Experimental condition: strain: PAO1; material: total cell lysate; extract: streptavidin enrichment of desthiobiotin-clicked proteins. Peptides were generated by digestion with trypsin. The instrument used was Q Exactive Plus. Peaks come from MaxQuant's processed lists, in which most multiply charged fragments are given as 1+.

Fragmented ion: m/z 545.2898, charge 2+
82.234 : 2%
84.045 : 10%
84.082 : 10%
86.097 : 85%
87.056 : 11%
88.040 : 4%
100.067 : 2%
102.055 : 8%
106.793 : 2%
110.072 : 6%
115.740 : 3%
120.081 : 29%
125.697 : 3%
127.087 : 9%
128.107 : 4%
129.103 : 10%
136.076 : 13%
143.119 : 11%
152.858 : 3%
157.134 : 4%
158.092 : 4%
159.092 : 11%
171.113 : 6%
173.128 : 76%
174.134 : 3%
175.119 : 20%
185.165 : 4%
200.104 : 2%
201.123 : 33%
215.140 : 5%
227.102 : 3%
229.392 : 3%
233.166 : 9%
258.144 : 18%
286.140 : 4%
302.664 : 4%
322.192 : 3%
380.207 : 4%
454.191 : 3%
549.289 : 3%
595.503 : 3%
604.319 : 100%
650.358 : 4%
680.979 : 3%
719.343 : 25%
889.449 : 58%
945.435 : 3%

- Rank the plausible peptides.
  SLGLDPNAFR
Estimated probability: 0.99
Next best: none close

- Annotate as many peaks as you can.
  175.119: y1; 322.192: y2; 604.319: y5; 302.664: y5++; 719.343: y6; 889.449: y8; 201.123: b2; 258.144: b3; 158.092: y1-NH3; 173.128: a2; 143.119: internal LG-CO; 171.113: internal LG; 286.140: internal GLD; 86.097: imm(L/I); 87.056: imm(N); 88.040: imm(D); 120.081: imm(F); 174.134: a2 isotope

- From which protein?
  aldehyde dehydrogenase (NAD(+)) (GNQ48_17935, A0A263PR31), residues 40 to 49; it is shared, with other genes numbering 7.

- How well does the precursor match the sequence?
  Theoretical m/z = 545.2880, thus error = +3.3 ppm.

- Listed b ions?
  b2 and b3.

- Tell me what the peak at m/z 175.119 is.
  At m/z 175.119 the ion is y1, which denotes the last residue (R), charge 1+.